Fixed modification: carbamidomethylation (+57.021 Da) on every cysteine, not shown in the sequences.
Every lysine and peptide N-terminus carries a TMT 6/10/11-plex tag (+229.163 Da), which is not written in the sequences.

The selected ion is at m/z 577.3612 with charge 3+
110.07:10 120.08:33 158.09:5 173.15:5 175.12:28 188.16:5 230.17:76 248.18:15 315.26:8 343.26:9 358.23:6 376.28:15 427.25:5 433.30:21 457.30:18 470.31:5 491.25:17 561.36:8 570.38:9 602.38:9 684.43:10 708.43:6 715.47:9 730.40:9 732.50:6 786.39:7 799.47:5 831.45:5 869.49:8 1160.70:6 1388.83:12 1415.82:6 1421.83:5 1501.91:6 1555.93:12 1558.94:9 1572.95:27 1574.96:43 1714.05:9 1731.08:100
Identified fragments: 175.12 -> y1, 732.50 -> y4, 1160.70 -> y8, 343.26 -> b1, 457.30 -> b2, 570.38 -> b3, 684.43 -> b4, 158.09 -> y1-NH3, 602.38 -> y3-NH3, 715.47 -> y4-NH3, 315.26 -> a1, 230.17 -> intact tag
Top candidate: LNLNNTVLSKR
Reliability: very high, 99%
Calculated monoisotopic mass: 1729.0616 Da; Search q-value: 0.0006; Organism: Homo sapiens

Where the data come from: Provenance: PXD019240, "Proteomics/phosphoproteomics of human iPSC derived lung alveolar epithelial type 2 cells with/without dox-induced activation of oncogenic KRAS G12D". The sample originates from Homo sapiens. The enzyme used for digestion was trypsin. Mass spectrometer used: Q Exactive HF-X. Fragment m/z values are singly charged equivalents where a charge could be assigned, and as recorded otherwise.